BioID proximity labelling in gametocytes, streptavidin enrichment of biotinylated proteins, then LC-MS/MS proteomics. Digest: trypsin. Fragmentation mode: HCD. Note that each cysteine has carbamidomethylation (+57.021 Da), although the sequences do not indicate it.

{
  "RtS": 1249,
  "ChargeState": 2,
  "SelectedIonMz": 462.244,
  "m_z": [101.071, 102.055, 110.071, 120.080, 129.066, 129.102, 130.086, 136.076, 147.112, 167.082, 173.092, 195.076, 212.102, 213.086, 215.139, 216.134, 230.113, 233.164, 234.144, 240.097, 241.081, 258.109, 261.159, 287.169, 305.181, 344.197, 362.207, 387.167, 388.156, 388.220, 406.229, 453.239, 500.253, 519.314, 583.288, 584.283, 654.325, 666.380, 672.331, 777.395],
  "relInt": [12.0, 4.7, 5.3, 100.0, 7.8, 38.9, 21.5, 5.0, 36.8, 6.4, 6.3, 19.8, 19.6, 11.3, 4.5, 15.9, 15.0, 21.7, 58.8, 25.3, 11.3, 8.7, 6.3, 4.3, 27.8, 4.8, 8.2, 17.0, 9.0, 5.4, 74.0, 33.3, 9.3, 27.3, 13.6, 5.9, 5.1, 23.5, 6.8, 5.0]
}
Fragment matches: 147.112 is y1 +K, 234.144 is y2 +S, 305.181 is y3 +A, 406.229 is y4 +T, 519.314 is y5 +I, 666.380 is y6 +F, 258.109 is b2 +QE, 129.102 is y1-H2O, 130.086 is y1-NH3, 216.134 is y2-H2O, 287.169 is y3-H2O, 388.220 is y4-H2O, 240.097 is b2-H2O, 241.081 is b2-NH3, 387.167 is b3-H2O, 500.253 is b4-H2O, 672.331 is b6-H2O, 101.071 is a1, 230.113 is a2, 453.239 is precursor-H2O(2+), 173.092 is TA internal, 215.139 is IT internal, 233.164 is FI-CO internal, 261.159 is FI internal, 344.197 is FIT-H2O internal, 362.207 is FIT internal, 102.055 is immonium E, 120.080 is immonium F
Possible sequences:
#1 QEFITASK (secure, 99%)
Formula: C41H66N10O14; Theoretical neutral mass: 922.4760 Da; Explained intensity: 85%; Precursor neutral mass: 922.473 Da